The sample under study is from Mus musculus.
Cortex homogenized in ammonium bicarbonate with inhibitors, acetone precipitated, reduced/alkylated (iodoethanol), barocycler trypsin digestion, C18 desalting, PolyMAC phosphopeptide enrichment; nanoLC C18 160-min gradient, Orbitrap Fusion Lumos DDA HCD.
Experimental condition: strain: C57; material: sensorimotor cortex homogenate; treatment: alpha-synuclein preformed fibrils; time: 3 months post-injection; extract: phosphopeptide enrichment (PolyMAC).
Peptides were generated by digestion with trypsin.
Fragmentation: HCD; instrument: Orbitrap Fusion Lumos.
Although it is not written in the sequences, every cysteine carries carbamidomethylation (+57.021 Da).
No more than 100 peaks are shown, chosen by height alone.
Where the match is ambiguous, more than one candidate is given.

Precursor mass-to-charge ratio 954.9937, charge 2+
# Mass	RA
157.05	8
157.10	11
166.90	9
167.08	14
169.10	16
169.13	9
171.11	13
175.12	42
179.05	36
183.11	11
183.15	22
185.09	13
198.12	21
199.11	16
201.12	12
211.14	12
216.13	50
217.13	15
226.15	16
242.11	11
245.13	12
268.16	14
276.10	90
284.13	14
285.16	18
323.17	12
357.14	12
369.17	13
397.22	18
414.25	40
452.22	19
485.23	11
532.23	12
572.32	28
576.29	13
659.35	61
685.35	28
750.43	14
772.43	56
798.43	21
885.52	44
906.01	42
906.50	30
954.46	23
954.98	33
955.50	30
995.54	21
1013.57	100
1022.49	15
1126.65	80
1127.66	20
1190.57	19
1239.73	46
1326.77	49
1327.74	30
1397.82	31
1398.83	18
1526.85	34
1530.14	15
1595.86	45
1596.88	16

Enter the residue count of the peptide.
It has 18 residues.

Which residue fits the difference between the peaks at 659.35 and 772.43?
The observed gap, 113.08, agrees with the residue mass of leucine or isoleucine (L/I), 113.08.

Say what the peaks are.
ion	m/z
internal-PA	169.10
y1	175.12
internal-SL-H2O	183.11
b2-H2O	198.12
b2-NH3	199.11
internal-SL	201.12
b2	216.13
b3-H3PO4	285.16
y4-NH3	397.22
y4	414.25
b5-H3PO4	485.23
y6	572.32
y7	659.35
b7-H3PO4	685.35
y8	772.43
b8-H3PO4	798.43
y9	885.52
parent-H3PO4^2	906.01
y10-H2O	995.54
y10	1013.57
y11	1126.65
y11 13C	1127.66
y12	1239.73
y13	1326.77
y14	1397.82
y14 13C	1398.83
y15	1526.85
y16-H3PO4	1595.86

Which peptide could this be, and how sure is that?
SKS[+79.9663]EASLLQLLSGTPAAR
Est. probability: 98%
Could also be: none close

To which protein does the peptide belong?
Pleckstrin homology domain-containing family G member 5 (Plekhg5, Q66T02), residues 936 to 953.